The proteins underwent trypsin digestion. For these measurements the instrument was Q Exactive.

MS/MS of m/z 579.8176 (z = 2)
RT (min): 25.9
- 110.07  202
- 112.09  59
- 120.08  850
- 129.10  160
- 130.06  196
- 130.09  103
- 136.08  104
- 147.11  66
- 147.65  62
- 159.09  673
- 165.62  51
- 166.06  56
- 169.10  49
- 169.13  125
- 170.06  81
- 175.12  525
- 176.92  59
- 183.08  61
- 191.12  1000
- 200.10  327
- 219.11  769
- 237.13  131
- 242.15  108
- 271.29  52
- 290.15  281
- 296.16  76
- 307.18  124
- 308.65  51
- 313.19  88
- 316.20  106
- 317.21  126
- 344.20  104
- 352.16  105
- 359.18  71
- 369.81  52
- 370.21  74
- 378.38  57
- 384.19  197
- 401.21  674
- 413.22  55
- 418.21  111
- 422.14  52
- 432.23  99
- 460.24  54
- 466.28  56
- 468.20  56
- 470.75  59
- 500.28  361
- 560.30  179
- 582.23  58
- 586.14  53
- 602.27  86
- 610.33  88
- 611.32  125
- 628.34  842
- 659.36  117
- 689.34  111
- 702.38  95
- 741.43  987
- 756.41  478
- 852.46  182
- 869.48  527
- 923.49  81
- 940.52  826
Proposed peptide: AFAQLQVPER - 99%
Molecular formula: C52H83N15O15; Calculated monoisotopic mass: 1157.6193 Da; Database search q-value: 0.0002; Neutral mass: 1157.621 Da; Stretches of unproven order: A1-F2, P8-E9
Peak labels: 112.09 R-17 immonium, 120.08 F immonium, 175.12 y_1, 191.12 a_2, 200.10 int(AQ), 219.11 b_2, 242.15 int(QL), 290.15 b_3, 313.19 int(AQL), 370.21 int(QLQ), 384.19 y_3-17, 401.21 y_3, 418.21 b_4, 500.28 y_4, 610.33 y_5-18, 611.32 y_5-17, 628.34 y_5, 741.43 y_6, 852.46 y_7-17, 869.48 y_7, 923.49 y_8-17, 940.52 y_8